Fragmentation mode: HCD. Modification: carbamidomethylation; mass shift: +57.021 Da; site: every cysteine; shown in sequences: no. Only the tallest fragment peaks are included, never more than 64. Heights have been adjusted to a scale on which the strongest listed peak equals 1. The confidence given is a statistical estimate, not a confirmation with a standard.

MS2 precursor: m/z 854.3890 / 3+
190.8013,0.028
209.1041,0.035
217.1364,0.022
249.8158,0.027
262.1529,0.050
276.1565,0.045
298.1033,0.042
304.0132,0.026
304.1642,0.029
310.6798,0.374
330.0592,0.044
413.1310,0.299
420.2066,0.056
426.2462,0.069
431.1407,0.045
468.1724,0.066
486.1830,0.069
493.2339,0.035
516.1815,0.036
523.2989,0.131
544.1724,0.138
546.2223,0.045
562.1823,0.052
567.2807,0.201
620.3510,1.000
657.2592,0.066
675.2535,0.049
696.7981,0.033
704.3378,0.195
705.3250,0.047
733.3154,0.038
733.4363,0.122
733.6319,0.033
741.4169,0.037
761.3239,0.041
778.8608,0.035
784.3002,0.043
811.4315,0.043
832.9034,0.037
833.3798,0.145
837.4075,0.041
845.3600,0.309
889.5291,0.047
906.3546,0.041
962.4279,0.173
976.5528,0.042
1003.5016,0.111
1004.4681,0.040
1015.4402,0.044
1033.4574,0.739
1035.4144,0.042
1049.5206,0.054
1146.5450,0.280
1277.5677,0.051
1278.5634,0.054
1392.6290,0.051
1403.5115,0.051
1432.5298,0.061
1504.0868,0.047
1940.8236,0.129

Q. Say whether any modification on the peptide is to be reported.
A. No, nothing to report.

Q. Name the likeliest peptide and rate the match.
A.
- HFEQAIKEGEDMIAEEHFGSEK - 99%

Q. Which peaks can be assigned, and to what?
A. 276.1565 y2, 420.2066 y4, 431.1407 int EGED, 567.2807 y5, 696.7981 y12++, 704.3378 y6, 761.3239 y13++, 833.3798 y7, 845.3600 y15-H2O++, 962.4279 y8, 1015.4402 y9-H2O, 1033.4574 y9, 1146.5450 y10, 1277.5677 y11, 1278.5634 y11 iso1, 1392.6290 y12

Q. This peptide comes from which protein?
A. Spectrin beta chain, non-erythrocytic 1 (SPTBN1, Q01082), residues 693 to 714.

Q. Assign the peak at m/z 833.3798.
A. mz=833.3798; ion=y7; description=the last 7 residues (EHFGSEK), charge 1+

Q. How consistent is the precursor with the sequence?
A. theoretical_mz=854.3919; error=-3.5 ppm.

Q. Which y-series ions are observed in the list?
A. y2, y4, y5, y6, y7, y8, y9, y10, y11, y12 and y13.